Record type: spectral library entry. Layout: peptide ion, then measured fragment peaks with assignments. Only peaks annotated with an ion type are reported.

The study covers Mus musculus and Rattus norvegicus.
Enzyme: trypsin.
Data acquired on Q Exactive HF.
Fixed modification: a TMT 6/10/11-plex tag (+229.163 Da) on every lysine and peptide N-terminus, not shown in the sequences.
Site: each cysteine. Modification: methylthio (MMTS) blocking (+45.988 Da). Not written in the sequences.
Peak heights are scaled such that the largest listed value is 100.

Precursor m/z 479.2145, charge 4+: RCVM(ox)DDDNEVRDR
[463.465,100] = parent-CH4SO++++ iso1
[463.214,89] = parent-CH4SO++++
[273.160,61] = y4++
[175.118,49] = y1
[230.169,43] = cleaved tag
[394.702,40] = y6++
[429.217,18] = y3-NH3
[452.214,17] = y7++
[112.086,17] = Imm-R-NH3
[509.728,15] = y8++
[193.638,15] = b1++
[518.239,14] = b2-NH3
[290.144,14] = y2
[563.727,13] = b7++
[474.715,12] = parent-H2O++++
[617.307,11] = b3-NH3
[567.241,10] = y9++
[528.286,10] = y4-NH3
[158.091,10] = y1-NH3
[273.117,7] = y2-NH3
[580.580,7] = b12+++
[506.213,7] = b6++
[272.133,6] = y2-H2O
[264.647,5] = y4-NH3++
Reliability: 99%

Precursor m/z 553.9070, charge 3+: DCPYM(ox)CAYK
[494.191,100] = b2
[539.336,80] = y2
[376.273,80] = y1
[754.305,80] = b4
[345.195,64] = b1
[230.169,50] = cleaved tag
[466.196,35] = a2
[136.075,33] = Imm-Y
[759.368,31] = y4
[726.311,26] = a4
[610.372,19] = y3
[591.242,13] = b3
[901.345,4] = b5
Reliability: 99%

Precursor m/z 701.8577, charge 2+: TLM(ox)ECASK
[669.858,100] = parent-CH4SO++
[230.169,40] = cleaved tag
[331.216,11] = b1
[376.273,7] = y1
[444.297,6] = b2
[303.222,6] = a1
[683.340,4] = y4
[692.856,3] = parent-H2O++
[416.304,3] = a2
[463.305,2] = y2
[1008.503,2] = y7-CH4SO
[534.342,2] = y3
[656.373,1] = b4-CH4SO
[895.420,1] = y6-CH4SO
[527.336,1] = b3-CH4SO
Reliability: 99%